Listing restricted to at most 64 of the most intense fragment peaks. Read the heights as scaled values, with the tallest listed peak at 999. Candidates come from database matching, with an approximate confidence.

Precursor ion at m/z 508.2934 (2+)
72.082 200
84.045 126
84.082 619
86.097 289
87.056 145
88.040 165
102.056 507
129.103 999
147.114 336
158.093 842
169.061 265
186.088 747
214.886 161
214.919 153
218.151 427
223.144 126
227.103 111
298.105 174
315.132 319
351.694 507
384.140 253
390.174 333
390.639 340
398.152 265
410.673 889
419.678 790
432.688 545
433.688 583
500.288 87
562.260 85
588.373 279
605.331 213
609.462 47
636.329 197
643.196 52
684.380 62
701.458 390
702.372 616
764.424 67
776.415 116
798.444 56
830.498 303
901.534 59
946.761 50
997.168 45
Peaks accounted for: y1 +K at 147.114 | y2 +A at 218.151 | y5 +IKE at 588.373 | y6 +L at 701.458 | y7 +E at 830.498 | y8 +A at 901.534 | b2 +NA at 186.088 | b3 +E at 315.132 | b7 at 798.444 | y1-H2O at 129.103 | b2-NH3 at 169.061 | b3-NH3 at 298.105 | a1 at 87.056 | a2 at 158.093 | Imm-E-H2O at 84.045 | Imm-K-NH3 at 84.082 | Imm-L/I at 86.097 | Imm-E at 102.056
Likeliest peptide: NAELIKEAK - near certain
Modified residues: none
Precursor error: +1.3 ppm
Explained intensity: 49%
Cleavages seen: 6 of 8
Measured neutral mass: 1014.572 Da

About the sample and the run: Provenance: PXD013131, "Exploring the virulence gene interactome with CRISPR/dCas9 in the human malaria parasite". Organism(s): Plasmodium falciparum 3D7. The study identifies proteins associated with var virulence gene regulatory elements in Plasmodium falciparum by targeting a tagged, catalytically inactive Cas9 to var promoters or introns, cross-linking, and immunoprecipitating chromatin for label-free proteomics. A non-targeted dCas9 strain served as background control, with replicate immunoprecipitations per strain. The sample: strain: 3D7. Proteins were cut into peptides with trypsin. Run on Q Exactive HF-X, fragmented with HCD.